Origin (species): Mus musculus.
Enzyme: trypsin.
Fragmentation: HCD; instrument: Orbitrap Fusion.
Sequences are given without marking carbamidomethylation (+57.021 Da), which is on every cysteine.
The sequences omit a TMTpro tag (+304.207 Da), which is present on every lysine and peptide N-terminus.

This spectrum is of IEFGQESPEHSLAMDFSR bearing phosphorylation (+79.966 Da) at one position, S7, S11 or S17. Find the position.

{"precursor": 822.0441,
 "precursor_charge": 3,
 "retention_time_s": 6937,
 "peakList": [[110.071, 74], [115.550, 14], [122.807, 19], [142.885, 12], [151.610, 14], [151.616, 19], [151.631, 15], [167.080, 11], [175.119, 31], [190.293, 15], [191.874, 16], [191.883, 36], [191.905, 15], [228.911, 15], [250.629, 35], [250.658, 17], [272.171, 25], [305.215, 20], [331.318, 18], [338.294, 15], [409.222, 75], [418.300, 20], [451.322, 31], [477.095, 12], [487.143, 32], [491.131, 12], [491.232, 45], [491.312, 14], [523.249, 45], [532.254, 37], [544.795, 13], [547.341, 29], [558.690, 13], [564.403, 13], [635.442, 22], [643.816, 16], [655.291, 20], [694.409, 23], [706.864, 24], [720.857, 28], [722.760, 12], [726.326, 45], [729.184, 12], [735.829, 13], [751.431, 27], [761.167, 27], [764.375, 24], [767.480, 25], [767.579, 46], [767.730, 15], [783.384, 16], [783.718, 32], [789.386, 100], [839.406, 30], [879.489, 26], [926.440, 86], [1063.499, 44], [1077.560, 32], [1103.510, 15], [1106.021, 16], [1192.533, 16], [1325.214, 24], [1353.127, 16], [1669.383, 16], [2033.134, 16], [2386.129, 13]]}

The position is S7, as in IEFGQES[+79.9663]PEHSLAMDFSR. The modification must be on S7, not on S11, to fit y9^2 at 532.254, y8 at 926.440 and y9 at 1063.499. The site that agrees with y3 at 409.222, y6 at 726.326 and y8 at 926.440 is S7 and not S17.

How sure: very strong
What each peak is: 789.39 precursor-H3PO4^3; 926.44 y8; 409.22 y3; 110.07 H immonium; 523.25 y9-H2O^2; 726.33 y6; 1063.50 y9; 532.25 y9^2; 1077.56 b7-H3PO4; 175.12 y1; 839.41 y7; 547.34 b2; 720.86 b10-H3PO4^2; 751.43 b4; 879.49 b5; 764.38 b11-H3PO4^2; 694.41 b3; 655.29 y5; 305.22 cleaved tag; 418.30 b1; 1192.53 y10